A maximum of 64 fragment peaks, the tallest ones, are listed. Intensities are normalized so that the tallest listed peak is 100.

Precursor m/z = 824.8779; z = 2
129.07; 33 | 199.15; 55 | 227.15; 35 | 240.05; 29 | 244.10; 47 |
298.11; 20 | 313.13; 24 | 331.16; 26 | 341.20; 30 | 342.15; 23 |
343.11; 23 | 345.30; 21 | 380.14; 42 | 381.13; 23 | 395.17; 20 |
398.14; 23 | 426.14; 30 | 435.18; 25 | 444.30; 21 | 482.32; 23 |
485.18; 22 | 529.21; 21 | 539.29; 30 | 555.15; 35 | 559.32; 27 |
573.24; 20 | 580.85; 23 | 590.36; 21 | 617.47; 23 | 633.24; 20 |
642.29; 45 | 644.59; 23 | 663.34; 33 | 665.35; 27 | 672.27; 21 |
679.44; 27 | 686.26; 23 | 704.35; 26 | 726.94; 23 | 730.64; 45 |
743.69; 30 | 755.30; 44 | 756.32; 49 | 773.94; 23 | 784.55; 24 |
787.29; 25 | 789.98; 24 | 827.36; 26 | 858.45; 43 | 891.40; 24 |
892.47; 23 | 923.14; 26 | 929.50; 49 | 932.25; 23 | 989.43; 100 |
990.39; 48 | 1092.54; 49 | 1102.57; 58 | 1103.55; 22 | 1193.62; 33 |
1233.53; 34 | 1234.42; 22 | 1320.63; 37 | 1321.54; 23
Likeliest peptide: EQASMLYASLC[+57.0215]YGR
Confidence in the match: 0.99
Monoisotopic mass: 1647.7385 Da | Share of listed intensity explained: 30% | Bond coverage: 7 of 13 | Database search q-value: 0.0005 | From protein: Bifunctional pantoate ligase/cytidylate kinase (panC/cmk, Q110U9) | Location: 210-223 | Organism: Trichodesmium erythraeum
Peaks accounted for:
129.07; 33 <n/a> | 199.15; 55 <n/a> | 227.15; 35 <n/a> | 240.05; 29 <b2-H2O> | 244.10; 47 <n/a> |
298.11; 20 <n/a> | 313.13; 24 <n/a> | 331.16; 26 <n/a> | 341.20; 30 <n/a> | 342.15; 23 <n/a> |
343.11; 23 <n/a> | 345.30; 21 <n/a> | 380.14; 42 <n/a> | 381.13; 23 <n/a> | 395.17; 20 <y3> |
398.14; 23 <b4-H2O> | 426.14; 30 <n/a> | 435.18; 25 <n/a> | 444.30; 21 <n/a> | 482.32; 23 <n/a> |
485.18; 22 <n/a> | 529.21; 21 <b5-H2O> | 539.29; 30 <n/a> | 555.15; 35 <y4> | 559.32; 27 <n/a> |
573.24; 20 <n/a> | 580.85; 23 <n/a> | 590.36; 21 <n/a> | 617.47; 23 <y10++> | 633.24; 20 <n/a> |
642.29; 45 <b6-H2O> | 644.59; 23 <n/a> | 663.34; 33 <n/a> | 665.35; 27 <n/a> | 672.27; 21 <n/a> |
679.44; 27 <n/a> | 686.26; 23 <n/a> | 704.35; 26 <n/a> | 726.94; 23 <n/a> | 730.64; 45 <n/a> |
743.69; 30 <n/a> | 755.30; 44 <y6> | 756.32; 49 <n/a> | 773.94; 23 <n/a> | 784.55; 24 <n/a> |
787.29; 25 <n/a> | 789.98; 24 <n/a> | 827.36; 26 <n/a> | 858.45; 43 <n/a> | 891.40; 24 <n/a> |
892.47; 23 <n/a> | 923.14; 26 <n/a> | 929.50; 49 <n/a> | 932.25; 23 <n/a> | 989.43; 100 <y8> |
990.39; 48 <y8 13C> | 1092.54; 49 <n/a> | 1102.57; 58 <y9> | 1103.55; 22 <y9 13C> | 1193.62; 33 <n/a> |
1233.53; 34 <y10> | 1234.42; 22 <y10 13C> | 1320.63; 37 <y11> | 1321.54; 23 <y11 13C>

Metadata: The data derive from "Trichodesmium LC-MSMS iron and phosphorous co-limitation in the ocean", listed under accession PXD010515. Species: Trichodesmium erythraeum IMS101. The sample: strain: IMS101. The digest was prepared with trypsin. Tandem mass spectra were obtained on Orbitrap Fusion. Fragments were measured at unit resolution, so match them within 0.5 m/z.